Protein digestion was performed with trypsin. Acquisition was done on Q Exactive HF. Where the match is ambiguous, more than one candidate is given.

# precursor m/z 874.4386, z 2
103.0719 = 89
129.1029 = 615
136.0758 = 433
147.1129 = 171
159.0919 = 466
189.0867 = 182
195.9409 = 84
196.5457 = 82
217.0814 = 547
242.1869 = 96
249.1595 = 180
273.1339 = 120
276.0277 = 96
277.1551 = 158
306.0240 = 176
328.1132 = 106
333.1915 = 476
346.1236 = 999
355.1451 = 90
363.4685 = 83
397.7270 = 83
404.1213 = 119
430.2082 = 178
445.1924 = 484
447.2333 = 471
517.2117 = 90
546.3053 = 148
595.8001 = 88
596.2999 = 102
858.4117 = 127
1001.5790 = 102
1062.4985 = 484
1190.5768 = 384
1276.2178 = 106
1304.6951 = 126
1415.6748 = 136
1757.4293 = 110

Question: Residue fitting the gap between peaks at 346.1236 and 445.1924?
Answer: The match is valine (V): gap 99.0688, residue mass 99.0684.

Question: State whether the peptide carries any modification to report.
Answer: Yes. What should be reported: carbamidomethylation on C8.

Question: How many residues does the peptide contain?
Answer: 14 residues.

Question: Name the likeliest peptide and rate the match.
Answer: SEEVLKNC[+57.0215]EIVNWK (99%)

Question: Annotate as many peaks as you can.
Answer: 346.1236 = b3, 129.1029 = y1-H2O, 217.0814 = b2, 445.1924 = b4, 1062.4985 = y8, 333.1915 = y2, 447.2333 = y3, 159.0919 = W immonium, 189.0867 = a2, 430.2082 = y3-NH3, 147.1129 = y1, 546.3053 = y4, 1415.6748 = b12, 404.1213 = internal NC[+57.0215]E, 328.1132 = b3-H2O, 596.2999 = y9(2+) iso1, 242.1869 = internal LK, 595.8001 = y9(2+)

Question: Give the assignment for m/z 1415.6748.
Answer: m/z 1415.6748: b12, the first 12 residues (SEEVLKNCEIVN), charge 1+.